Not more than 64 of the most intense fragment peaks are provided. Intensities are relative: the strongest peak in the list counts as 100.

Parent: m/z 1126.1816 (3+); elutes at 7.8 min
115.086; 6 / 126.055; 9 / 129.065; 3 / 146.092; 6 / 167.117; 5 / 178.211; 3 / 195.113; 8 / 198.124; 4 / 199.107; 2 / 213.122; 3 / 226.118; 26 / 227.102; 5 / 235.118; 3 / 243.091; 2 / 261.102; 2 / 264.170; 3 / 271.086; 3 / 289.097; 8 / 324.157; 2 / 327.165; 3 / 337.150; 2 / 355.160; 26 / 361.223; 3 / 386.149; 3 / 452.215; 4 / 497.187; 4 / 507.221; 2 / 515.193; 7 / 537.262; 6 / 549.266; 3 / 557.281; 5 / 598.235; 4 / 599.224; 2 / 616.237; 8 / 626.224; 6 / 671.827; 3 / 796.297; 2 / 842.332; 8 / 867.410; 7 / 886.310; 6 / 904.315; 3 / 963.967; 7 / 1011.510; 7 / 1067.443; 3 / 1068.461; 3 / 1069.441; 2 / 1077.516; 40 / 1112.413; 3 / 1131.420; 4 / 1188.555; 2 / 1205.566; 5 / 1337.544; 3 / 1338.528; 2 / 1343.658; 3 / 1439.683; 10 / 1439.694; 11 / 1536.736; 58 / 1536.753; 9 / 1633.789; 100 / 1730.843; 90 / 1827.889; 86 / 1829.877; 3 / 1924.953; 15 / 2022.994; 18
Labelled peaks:
1633.79	y16
1730.84	y17
1827.89	y18
1536.74	y15
1077.52	y11
226.12	internal-PQ
355.16	internal-PQE
1924.95	y19
1439.68	y14
195.11	internal-PP
616.24	internal-PQEC(+57.02)T
289.10	b2
515.19	internal-C(+57.02)PQE
1011.51	y20++
886.31	b7-H2O
537.26	y5
626.22	b5-NH3
1205.57	y12
227.10	internal-PE
557.28	internal-PPPHQ
167.12	internal-PP-CO
452.22	internal-PEPQ
198.12	internal-PQ-CO
497.19	b4-NH3
271.09	b2-H2O
1112.41	b9-H2O
671.83	y13++
386.15	b3
235.12	internal-PH
549.27	internal-PEPQP
261.10	a2
324.16	internal-PEP
1188.56	y12-NH3
199.11	internal-TP
337.15	internal-PQE-H2O
First choice: QC(+57.02)PQEC(+57.02)TPEPQPPPPPPPHQPLGSGESSSTR
Estimated probability: 90%
Mods: carbamidomethylation on C2 and carbamidomethylation on C6; Share of listed intensity explained: 81%; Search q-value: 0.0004; Measured neutral mass: 3375.523 Da; Stretches of unproven order: Q1-C2, Q4-Q11, P21-E26, S27-R31

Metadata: The enzyme used for digestion was trypsin. Acquisition was done on Orbitrap Fusion Lumos.